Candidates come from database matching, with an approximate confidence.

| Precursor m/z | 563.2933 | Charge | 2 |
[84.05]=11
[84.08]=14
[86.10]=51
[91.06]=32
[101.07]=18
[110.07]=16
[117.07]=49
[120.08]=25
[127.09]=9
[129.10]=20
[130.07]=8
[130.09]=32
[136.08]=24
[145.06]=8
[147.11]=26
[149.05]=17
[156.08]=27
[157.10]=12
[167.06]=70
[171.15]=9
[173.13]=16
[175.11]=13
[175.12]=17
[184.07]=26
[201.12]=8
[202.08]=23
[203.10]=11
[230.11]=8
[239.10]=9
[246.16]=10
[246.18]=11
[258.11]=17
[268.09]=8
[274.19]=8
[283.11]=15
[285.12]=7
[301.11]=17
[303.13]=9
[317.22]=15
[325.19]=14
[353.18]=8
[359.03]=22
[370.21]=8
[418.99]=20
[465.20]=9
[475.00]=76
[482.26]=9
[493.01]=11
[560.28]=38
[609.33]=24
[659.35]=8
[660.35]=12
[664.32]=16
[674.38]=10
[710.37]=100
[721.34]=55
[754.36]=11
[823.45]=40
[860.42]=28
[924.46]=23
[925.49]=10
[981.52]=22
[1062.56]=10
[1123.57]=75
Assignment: [Carbamidomethyl]-SGTLTYEAVK (confidence 85%)
Modifications: carbamidomethylation on the N-terminus | Chemical formula: C49H80N12O18 | Mass error: +0.6 ppm | Bond coverage: 8 of 9 | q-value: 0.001 | Protein: Succinate--CoA ligase [ADP-forming] subunit alpha (sucD, Q51567) | Location: 154-163
Annotated peaks: 710.37 [y6]; 86.10 [immonium L/I]; 117.07 [a1]; 823.45 [y7]; 130.09 [y1-NH3]; 184.07 [b2-H2O]; 147.11 [y1]; 136.08 [immonium Y]; 609.33 [y5]; 202.08 [b2]; 981.52 [y9]; 129.10 [y1-H2O]; 317.22 [y3]; 84.08 [immonium K-NH3]; 246.18 [y2]; 84.05 [immonium E-H2O]; 303.13 [b3]; 465.20 [internal TYEA]; 482.26 [y9-H2O(2+)]; 145.06 [b1]; 285.12 [b3-H2O]

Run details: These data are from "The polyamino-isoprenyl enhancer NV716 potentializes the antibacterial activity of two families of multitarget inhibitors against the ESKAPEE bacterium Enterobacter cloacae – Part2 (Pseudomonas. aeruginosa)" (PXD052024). Sample organism: Pseudomonas aeruginosa BWHPSA046. The sample: strain: PAO1; material: total cell lysate; extract: streptavidin enrichment of desthiobiotin-clicked proteins. Enzyme: trypsin. Instrument | Q Exactive Plus. Fragment m/z values are singly charged equivalents where a charge could be assigned, and as recorded otherwise.